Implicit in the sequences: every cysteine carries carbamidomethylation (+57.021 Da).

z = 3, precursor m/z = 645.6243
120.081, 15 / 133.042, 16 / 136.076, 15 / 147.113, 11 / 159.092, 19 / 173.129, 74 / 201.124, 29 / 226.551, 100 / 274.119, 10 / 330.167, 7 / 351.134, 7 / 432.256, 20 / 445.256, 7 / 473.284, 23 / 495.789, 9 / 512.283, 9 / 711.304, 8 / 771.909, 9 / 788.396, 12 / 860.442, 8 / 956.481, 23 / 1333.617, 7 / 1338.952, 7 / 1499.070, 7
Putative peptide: SLESWTDCPAFEEHVK (90%)
Monoisotopic mass: 1933.8516 Da; Precursor error: -0.3 ppm; Matched intensity: 50%; Bonds covered: 6 of 15
Ions assigned:
120.081, 15 "immonium F" / 133.042, 16 "immonium C(cam)" / 136.076, 15 "?" / 147.113, 11 "y1" / 159.092, 19 "immonium W" / 173.129, 74 "a2" / 201.124, 29 "b2" / 226.551, 100 "?" / 274.119, 10 "int SW" / 330.167, 7 "b3" / 351.134, 7 "?" / 432.256, 20 "?" / 445.256, 7 "?" / 473.284, 23 "?" / 495.789, 9 "?" / 512.283, 9 "y4" / 711.304, 8 "?" / 771.909, 9 "?" / 788.396, 12 "y6" / 860.442, 8 "?" / 956.481, 23 "y8" / 1333.617, 7 "?" / 1338.952, 7 "?" / 1499.070, 7 "?"

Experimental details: Taxonomy: Fomitopsis pinicola. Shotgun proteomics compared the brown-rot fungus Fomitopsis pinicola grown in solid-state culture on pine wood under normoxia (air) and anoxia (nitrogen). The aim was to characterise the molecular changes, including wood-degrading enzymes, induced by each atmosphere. The protease here was trypsin. Instrument of acquisition: Orbitrap Exploris 480.